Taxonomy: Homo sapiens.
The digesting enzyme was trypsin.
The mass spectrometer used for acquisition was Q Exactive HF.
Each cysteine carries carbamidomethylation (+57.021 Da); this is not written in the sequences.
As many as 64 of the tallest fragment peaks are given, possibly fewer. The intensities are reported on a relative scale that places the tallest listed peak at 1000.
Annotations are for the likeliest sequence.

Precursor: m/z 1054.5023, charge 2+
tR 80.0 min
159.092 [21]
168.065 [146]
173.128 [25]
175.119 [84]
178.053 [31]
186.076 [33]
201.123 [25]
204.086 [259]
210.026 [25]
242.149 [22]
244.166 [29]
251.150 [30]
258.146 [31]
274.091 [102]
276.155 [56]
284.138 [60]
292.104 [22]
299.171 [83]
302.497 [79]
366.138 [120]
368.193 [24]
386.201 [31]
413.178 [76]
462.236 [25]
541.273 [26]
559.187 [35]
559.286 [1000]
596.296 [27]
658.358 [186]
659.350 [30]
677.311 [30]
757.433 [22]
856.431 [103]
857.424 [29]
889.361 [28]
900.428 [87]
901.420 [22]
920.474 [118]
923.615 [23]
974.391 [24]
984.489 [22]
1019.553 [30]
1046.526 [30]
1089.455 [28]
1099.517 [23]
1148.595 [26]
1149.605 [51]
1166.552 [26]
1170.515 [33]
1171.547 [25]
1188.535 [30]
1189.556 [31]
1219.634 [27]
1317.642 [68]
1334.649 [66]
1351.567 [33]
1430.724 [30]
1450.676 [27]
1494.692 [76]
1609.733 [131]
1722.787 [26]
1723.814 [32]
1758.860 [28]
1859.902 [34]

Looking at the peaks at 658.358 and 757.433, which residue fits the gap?
The spacing of 99.075 matches valine (V), whose residue mass is 99.068.

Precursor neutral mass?
The neutral mass is 2106.990 Da, from (m/z − 1.00728) × 2.

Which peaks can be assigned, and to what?
y2 +EK 276.155
y3 +W 462.236
y4 +P 559.286
y5 +V 658.358
y6 +V 757.433
y7 +Y 920.474
y8 +V 1019.553
y9 +E 1148.595
y10 +A 1219.634
y11 +N(deam) 1334.649
y12 +C 1494.692
y13 +D 1609.733
y14 +L 1722.787
b3 +LGQ 299.171
b4 +S 386.201
b8 889.361
b10 +AE 1089.455
b11 +V 1188.535
b12 +Y 1351.567
b13 +V 1450.676
y2-18 258.146
y4-18 541.273
y11-17 1317.642
b4-18 368.193
b6-18 596.296
b11-18 1170.515
int(SL-28) 173.128
int(SL) 201.123
int(PW) 284.138
int(PWE) 413.178
imm W 159.092

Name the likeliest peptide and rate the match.
LGQSLDCN(deam)AEVYVVPWEK - 0.99

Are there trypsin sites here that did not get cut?
Missed cleavages: none.